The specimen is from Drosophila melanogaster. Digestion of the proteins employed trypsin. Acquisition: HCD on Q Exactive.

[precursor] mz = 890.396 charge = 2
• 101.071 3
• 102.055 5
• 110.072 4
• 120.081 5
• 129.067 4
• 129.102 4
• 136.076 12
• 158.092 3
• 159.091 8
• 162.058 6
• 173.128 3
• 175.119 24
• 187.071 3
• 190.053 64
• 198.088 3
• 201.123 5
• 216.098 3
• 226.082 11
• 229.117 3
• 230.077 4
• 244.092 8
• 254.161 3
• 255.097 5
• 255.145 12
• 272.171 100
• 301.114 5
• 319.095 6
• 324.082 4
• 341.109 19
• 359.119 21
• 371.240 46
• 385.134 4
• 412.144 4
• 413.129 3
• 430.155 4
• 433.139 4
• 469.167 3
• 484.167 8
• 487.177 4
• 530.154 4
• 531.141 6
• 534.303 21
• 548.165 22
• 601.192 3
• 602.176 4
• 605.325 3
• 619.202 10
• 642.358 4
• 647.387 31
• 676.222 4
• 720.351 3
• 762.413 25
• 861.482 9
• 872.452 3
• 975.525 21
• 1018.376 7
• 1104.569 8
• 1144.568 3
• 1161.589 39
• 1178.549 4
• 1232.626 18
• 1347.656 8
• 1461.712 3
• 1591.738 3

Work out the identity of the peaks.
* 175.12 = y1 +R
* 272.17 = y2 +P
* 371.24 = y3 +V
* 534.30 = y4 +Y
* 647.39 = y5 +L
* 762.41 = y6 +D
* 861.48 = y7 +V
* 975.53 = y8 +N
* 1104.57 = y9 +E
* 1161.59 = y10 +G
* 1232.63 = y11 +A
* 1347.66 = y12 +D
* 190.05 = b1 +(+42.01)-M(+15.99)
* 319.10 = b2 +E
* 433.14 = b3 +N
* 548.17 = b4 +D
* 619.20 = b5 +A
* 676.22 = b6 +G
* 1018.38 = b9 +ENV
* 158.09 = y1-NH3
* 254.16 = y2-H2O
* 255.15 = y2-NH3
* 1144.57 = y10-NH3
* 255.10 = b2-CH4SO
* 484.17 = b4-CH4SO
* 530.15 = b4-H2O
* 531.14 = b4-NH3
* 601.19 = b5-H2O
* 602.18 = b5-NH3
* 162.06 = a1
* 101.07 = int AG-CO
* 129.07 = int AG
* 187.07 = int DA
* 201.12 = int DL-CO
* 216.10 = int EN-CO
* 226.08 = int EN-H2O
* 229.12 = int DL
* 230.08 = int ND
* 244.09 = int EN
* 301.11 = int NDA
* 341.11 = int END-H2O
* 359.12 = int END
* 430.16 = int ENDA
* 102.06 = immonium E
* 136.08 = immonium Y

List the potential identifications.
  (+42.01)-M(+15.99)ENDAGENVDLYVPR [99%]

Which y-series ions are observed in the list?
y1, y2, y3, y4, y5, y6, y7, y8, y9, y10, y11 and y12.

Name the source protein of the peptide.
Small ribosomal subunit protein eS21 (RpS21, O76927), residues 1 to 15 (other genes whose proteins hold it: 2).